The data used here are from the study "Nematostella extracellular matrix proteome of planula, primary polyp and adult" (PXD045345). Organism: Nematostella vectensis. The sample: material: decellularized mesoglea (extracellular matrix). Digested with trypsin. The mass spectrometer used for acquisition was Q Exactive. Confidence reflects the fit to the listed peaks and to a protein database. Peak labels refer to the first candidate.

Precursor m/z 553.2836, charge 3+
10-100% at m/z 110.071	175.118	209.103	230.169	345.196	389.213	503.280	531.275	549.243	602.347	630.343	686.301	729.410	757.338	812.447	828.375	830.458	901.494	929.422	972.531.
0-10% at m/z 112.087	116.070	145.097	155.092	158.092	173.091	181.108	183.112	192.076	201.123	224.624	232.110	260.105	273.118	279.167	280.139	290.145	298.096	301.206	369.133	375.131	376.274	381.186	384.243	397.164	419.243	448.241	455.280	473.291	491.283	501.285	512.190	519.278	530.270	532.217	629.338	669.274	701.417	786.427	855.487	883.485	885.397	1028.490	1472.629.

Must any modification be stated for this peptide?
Yes. Modification(s): a TMT 6/10/11-plex tag on the N-terminus and carbamidomethylation on C9.

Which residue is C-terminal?
The residue is arginine (R).

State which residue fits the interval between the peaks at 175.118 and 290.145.
The interval measures 115.027 and matches aspartate (D), residue mass 115.027.

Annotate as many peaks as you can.
110.071 immonium H, 112.087 immonium R-NH3, 145.097 int(TA-CO), 158.092 y1-NH3, 173.091 int(TA), 175.118 y1, 181.108 int(AH-CO), 183.112 int(VT-H2O), 201.123 int(VT), 209.103 int(AH), 230.169 cleaved tag, 232.110 int(C[Carbamidomethyl]V-CO), 260.105 int(C[Carbamidomethyl]V), 273.118 y2-NH3, 280.139 int(AAH), 290.145 y2, 298.096 int(HC[Carbamidomethyl]), 345.196 b1, 369.133 int(AHC[Carbamidomethyl]), 375.131 int(C[Carbamidomethyl]VD), 381.186 int(TAAH), 389.213 y3, 397.164 int(HC[Carbamidomethyl]V), 503.280 a2, 512.190 int(HC[Carbamidomethyl]VD), 531.275 b2, 532.217 y4-NH3, 549.243 y4, 602.347 a3, 630.343 b3, 669.274 y5-NH3, 686.301 y5, 701.417 a4, 729.410 b4, 757.338 y6, 812.447 b5-H2O, 828.375 y7, 830.458 b5, 883.485 b6-H2O, 901.494 b6, 929.422 y8, 972.531 b7, 1028.490 y9

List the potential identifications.
1. [TMT6plex]-DWVVTAAHC[Carbamidomethyl]VDR (99%)

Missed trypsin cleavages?
None present.

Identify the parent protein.
Peptidase S1 domain-containing protein (NEMVEDRAFT_v1g105779, A7S5Y0), residues 35 to 46.